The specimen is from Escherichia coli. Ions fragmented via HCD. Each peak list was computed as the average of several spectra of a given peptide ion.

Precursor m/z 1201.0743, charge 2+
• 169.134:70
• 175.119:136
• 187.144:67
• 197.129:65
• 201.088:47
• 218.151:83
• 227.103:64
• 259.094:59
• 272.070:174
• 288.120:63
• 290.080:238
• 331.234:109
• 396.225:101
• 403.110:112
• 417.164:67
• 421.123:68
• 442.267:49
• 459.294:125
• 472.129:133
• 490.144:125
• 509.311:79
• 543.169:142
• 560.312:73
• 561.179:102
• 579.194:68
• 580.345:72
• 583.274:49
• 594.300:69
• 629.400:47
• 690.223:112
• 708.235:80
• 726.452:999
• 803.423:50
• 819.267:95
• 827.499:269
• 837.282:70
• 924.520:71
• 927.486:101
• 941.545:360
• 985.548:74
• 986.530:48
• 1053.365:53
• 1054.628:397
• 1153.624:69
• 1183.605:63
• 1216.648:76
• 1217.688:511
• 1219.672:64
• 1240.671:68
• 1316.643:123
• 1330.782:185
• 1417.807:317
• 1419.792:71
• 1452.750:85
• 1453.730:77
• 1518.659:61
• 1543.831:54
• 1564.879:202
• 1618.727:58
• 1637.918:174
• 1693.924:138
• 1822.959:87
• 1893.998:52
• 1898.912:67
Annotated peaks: 218.151 is y2 +AK; 331.234 is y3 +L; 459.294 is y4 +Q; 629.400 is y6 +GL; 726.452 is y7 +P; 827.499 is y8 +T; 941.545 is y9 +N; 1054.628 is y10 +L; 1217.688 is y11 +Y; 1330.782 is y12 +L; 1417.807 is y13 +S; 1564.879 is y14 +F; 1693.924 is y15 +E; 1822.959 is y16 +E; 1893.998 is y17 +A; 290.080 is b2 +EC[Carbamidomethyl]; 421.123 is b3 +M; 579.194 is b5 +SA; 708.235 is b6 +E; 837.282 is b7 +E; 442.267 is y4-NH3; 924.520 is y9-NH3; 272.070 is b2-H2O; 403.110 is b3-H2O; 490.144 is b4-H2O; 561.179 is b5-H2O; 690.223 is b6-H2O; 819.267 is b7-H2O; 1053.365 is b9-H2O; 201.088 is int(AE); 259.094 is int(EE); 288.120 is int(SAE); 396.225 is int(PGLQ); 417.164 is int(SAEE); 509.311 is int(PGLQL); 580.345 is int(PGLQLA)
Sequences that fit: {"EC[Carbamidomethyl]MSAEEFSLYLNTPGLQLAK": "firm"}
Explained intensity: 72%
Bond coverage: 17 of 20
Source protein: Uncharacterized protein YbjX (ybjX, P75829)
Protein's organism: Escherichia coli
Residues the ladder does not order: E1-C2, G16-L17, A20-K21